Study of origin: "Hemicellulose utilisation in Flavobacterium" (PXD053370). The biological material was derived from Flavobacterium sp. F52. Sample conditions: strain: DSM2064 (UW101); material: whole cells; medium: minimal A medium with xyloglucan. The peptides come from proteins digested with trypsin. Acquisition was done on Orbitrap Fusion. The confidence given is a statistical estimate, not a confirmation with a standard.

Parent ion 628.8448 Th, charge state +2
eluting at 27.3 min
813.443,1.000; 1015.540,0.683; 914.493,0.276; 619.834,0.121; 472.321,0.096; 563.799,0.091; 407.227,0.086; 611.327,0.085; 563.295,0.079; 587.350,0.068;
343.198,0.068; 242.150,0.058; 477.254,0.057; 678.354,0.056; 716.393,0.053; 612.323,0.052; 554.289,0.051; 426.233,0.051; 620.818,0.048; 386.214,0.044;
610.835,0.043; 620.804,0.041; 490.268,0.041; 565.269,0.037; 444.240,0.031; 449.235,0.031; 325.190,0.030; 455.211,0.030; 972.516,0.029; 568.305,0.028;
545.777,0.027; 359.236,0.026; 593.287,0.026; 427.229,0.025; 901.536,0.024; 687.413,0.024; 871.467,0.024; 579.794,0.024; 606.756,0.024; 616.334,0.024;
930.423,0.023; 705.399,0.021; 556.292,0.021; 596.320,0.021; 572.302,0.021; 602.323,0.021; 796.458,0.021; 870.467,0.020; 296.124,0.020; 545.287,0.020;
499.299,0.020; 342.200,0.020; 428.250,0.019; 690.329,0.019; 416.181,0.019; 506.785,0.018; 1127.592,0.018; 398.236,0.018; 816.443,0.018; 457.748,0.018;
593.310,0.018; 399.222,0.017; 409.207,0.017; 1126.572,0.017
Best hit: LQTTPEDIIAR
Reliability: almost certain, 99%
Share of listed intensity explained: 71%; Cleavages seen: 8 of 10; Measured neutral mass: 1255.675 Da; Order not shown by the fragments: I9-R11
Marked peaks: 359.24 [y_3], 472.32 [y_4], 587.35 [y_5], 716.39 [y_6], 813.44 [y_7], 407.23 [y_7++], 914.49 [y_8], 457.75 [y_8++], 1015.54 [y_9], 572.30 [y_10++], 242.15 [b_2], 343.20 [b_3], 444.24 [b_4], 449.24 [y_8-NH3++], 1126.57 [y_10-NH3], 563.30 [y_10-H2O++], 325.19 [b_3-H2O], 426.23 [b_4-H2O], 619.83 [precursor-H2O++], 342.20 [int. DII], 455.21 [int. PEDI], 563.80 [y_10-H2O++ iso1]